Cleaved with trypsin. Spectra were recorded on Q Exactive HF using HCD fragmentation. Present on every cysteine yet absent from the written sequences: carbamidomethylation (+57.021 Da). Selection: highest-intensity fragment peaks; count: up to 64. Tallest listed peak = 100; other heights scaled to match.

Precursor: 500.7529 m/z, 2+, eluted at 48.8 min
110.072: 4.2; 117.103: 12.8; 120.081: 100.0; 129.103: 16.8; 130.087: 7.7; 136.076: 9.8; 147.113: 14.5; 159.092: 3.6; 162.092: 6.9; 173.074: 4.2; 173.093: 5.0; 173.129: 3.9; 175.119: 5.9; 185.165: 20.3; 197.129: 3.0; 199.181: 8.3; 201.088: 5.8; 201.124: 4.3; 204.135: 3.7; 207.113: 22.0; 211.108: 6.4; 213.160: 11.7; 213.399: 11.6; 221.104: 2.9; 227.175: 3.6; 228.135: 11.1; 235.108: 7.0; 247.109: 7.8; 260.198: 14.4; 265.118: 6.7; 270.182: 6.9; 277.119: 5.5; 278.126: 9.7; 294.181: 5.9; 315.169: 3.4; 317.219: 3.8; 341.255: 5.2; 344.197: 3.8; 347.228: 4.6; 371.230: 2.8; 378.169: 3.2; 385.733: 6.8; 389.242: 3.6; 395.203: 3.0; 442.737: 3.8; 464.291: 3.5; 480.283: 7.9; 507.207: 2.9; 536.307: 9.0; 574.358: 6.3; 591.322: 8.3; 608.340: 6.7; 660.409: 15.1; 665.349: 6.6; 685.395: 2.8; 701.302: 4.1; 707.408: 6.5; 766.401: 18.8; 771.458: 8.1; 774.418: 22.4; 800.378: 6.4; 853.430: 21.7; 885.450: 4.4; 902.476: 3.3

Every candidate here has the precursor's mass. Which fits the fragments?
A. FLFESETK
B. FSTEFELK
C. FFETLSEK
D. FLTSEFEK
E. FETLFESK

B

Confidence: 99%
Peak annotations: immonium F (120.081), y1-H2O (129.103), y1-NH3 (130.087), y1 (147.113), a2 (207.113), b2 (235.108), y2 (260.198), y3-H2O (371.230), int(TEF) (378.169), y3 (389.242), int(TEFE) (507.207), y4 (536.307), y5 (665.349), y6 (766.401), y7 (853.430)